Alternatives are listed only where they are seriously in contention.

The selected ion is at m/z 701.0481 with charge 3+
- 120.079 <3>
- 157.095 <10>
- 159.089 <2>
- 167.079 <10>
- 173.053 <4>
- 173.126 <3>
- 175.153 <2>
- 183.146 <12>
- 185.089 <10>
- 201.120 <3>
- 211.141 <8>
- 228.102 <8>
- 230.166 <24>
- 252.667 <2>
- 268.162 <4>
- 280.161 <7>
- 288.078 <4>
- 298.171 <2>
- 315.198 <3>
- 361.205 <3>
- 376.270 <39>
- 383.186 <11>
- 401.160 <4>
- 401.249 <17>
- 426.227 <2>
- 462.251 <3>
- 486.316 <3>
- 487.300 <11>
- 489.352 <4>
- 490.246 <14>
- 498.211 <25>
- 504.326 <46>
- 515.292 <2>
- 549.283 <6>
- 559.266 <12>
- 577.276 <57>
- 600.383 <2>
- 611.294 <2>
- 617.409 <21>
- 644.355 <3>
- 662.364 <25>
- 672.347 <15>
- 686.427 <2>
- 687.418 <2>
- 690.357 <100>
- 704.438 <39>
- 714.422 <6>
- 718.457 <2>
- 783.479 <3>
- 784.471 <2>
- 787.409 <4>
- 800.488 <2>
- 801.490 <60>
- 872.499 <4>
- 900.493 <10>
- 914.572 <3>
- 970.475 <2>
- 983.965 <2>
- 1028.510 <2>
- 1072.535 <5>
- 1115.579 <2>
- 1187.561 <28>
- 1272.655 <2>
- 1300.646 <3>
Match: [+229.1629]-MESLPLGDDLPSLQK[+229.1629]
Confidence: 0.99
Error: -15.1 ppm; Bonds covered: 13 of 14; From protein: Utrophin (Utrn, E9Q6R7); Position in protein: 444-458; Species: Mus musculus; Observed mass: 2100.122 Da
What each peak is:
157.095  int. PS-CO
167.079  int. PS-H2O
173.053  int. GD
173.126  int. SL-CO
183.146  int. LP-CO
185.089  int. PS
201.120  int. SL
211.141  int. LP
230.166  tag ion
252.667  y_2^2
268.162  int. PLG
280.161  int. SLP-H2O
288.078  int. GDD
298.171  int. SLP
361.205  b_1
376.270  y_1
383.186  int. PLGD
401.160  int. LGDD
401.249  y_5^2
426.227  int. PSLQ
462.251  a_2
486.316  y_2-H2O
487.300  y_2-NH3
490.246  b_2
498.211  int. PLGDD
504.326  y_2
549.283  a_3
559.266  b_3-H2O
577.276  b_3
600.383  y_3-NH3
611.294  int. PLGDDL
617.409  y_3
662.364  a_4
672.347  b_4-H2O
686.427  y_4-H2O
687.418  y_4-NH3
690.357  b_4
704.438  y_4
783.479  y_5-H2O
784.471  y_5-NH3
787.409  b_5
801.490  y_5
872.499  a_6
900.493  b_6
914.572  y_6
1072.535  b_8
1187.561  b_9
1272.655  a_10
1300.646  b_10

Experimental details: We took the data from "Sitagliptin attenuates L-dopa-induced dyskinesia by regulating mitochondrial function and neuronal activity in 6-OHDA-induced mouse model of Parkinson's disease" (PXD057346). The sample is from Mus musculus. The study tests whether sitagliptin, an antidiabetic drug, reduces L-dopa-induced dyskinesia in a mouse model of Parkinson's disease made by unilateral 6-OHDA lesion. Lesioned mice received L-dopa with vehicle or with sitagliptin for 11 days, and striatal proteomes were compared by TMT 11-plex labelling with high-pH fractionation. Conditions of this sample: run type: fraction series; material: striatum; mixed conditions: vehicle + L-dopa and sitagliptin + L-dopa; fraction: fraction 03. Proteolysis was carried out with trypsin. Data were collected with HCD fragmentation on Orbitrap Exploris 240.